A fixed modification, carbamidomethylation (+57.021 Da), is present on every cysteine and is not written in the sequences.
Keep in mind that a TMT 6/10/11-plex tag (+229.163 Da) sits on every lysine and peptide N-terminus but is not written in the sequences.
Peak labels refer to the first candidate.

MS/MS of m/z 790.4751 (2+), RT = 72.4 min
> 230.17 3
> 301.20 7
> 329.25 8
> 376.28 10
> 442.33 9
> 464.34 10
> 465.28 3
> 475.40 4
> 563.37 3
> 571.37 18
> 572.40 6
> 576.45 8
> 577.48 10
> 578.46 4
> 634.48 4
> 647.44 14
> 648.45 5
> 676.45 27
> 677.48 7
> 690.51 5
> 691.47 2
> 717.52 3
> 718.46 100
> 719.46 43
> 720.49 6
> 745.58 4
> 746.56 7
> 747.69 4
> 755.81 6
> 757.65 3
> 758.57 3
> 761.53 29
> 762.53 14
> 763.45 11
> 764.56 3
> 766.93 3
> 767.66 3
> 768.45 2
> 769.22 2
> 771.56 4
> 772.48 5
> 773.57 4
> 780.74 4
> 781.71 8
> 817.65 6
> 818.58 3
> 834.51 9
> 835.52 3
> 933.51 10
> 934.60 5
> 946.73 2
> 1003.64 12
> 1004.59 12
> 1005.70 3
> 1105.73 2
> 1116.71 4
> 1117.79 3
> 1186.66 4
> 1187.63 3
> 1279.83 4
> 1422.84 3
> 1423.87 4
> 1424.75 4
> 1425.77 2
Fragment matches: 301.20 = b1 | 376.28 = y1 | 464.34 = b2 | 465.28 = b2 isotope | 475.40 = y2 | 576.45 = y3 | 577.48 = b3 | 578.46 = b3 isotope | 634.48 = b4 | 647.44 = y4 | 648.45 = y4 isotope | 745.58 = b5-H2O | 746.56 = y5 | 747.69 = y5 isotope | 781.71 = prec-H2O++ | 817.65 = y6 | 818.58 = y6 isotope | 834.51 = b6 | 835.52 = b6 isotope | 933.51 = b7 | 934.60 = b7 isotope | 946.73 = y7 | 1003.64 = y8 | 1004.59 = b8 | 1005.70 = b8 isotope | 1105.73 = b9 | 1116.71 = y9 | 1117.79 = y9 isotope | 1186.66 = b10-H2O | 1187.63 = b10-H2O isotope | 1279.83 = y10
Rank 1: AYLGEAVATVK
Confidence: 0.99
Modified residues: only the fixed ones
Chemical formula: C67[13C]8H124N14[15N]2O20
Matched intensity: 35%
Bonds covered: 10 of 10
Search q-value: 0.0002
Observed mass: 1578.936 Da
Stretches of unproven order: none

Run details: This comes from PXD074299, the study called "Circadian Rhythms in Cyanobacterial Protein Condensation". Organism of origin: Synechococcus elongatus PCC 7942 = FACHB-805. The sample: strain: PCC 7942; time: dusk; extract: insoluble pellet fraction. Proteolytic enzyme: trypsin. Acquired on Orbitrap Fusion Lumos with CID. Fragment tolerance: 0.5 m/z.